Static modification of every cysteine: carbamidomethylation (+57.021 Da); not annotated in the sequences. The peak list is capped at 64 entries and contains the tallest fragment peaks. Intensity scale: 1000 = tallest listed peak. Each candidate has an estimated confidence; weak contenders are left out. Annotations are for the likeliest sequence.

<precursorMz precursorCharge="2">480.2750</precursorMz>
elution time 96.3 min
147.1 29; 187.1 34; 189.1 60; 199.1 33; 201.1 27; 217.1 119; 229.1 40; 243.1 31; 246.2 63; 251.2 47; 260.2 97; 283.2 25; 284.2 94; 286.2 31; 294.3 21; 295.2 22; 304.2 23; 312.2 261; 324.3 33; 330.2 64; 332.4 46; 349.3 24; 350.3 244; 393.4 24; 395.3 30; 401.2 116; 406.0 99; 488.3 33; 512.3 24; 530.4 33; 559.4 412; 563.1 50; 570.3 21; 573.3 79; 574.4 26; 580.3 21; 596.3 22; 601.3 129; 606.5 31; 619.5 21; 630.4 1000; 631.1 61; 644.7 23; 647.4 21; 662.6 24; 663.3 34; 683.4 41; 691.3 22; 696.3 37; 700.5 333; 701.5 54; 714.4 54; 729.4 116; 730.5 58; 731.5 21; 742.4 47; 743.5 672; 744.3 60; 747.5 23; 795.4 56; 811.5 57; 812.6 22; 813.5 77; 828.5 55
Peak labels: y1 +K 147.1 | y2 +V 246.2 | y5 +EAL 559.4 | y6 +A 630.4 | y7 +L 743.5 | b2 +DT 217.1 | b3 +L 330.2 | b4 +A 401.2 | b5 +E 530.4 | b6 +A 601.3 | b7 +L 714.4 | b8 +V 813.5 | b2-H2O 199.1 | b3-H2O 312.2 | b5-H2O 512.3 | b7-H2O 696.3 | b8-H2O 795.4 | a2 189.1 | a6 573.3 | y7 iso1 744.3
Possible peptides:
1) DTLAEALVK (very strong, 99%)
Mods: none
Molecular formula: C42H74N10O15
Calculated monoisotopic mass: 958.5335 Da
Mass error: +2.0 ppm
Protein match: Adventurous gliding motility protein S (aglS, Q6MPL2)
Organism: Bdellovibrio bacteriovorus
Residues whose order the peaks leave open: D1-T2

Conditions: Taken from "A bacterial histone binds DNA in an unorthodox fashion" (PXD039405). The sample: organism: Bdellovibrio bacteriovorus; material: cells; extract: sucrose gradient top fraction (soluble cytosolic proteins); method: LTQ Orbitrap Velos, CID, 120 min stepped gradient. Protein digestion was performed with trypsin. Spectra were acquired by CID fragmentation. MS2 resolution: low (0.5 m/z tolerance).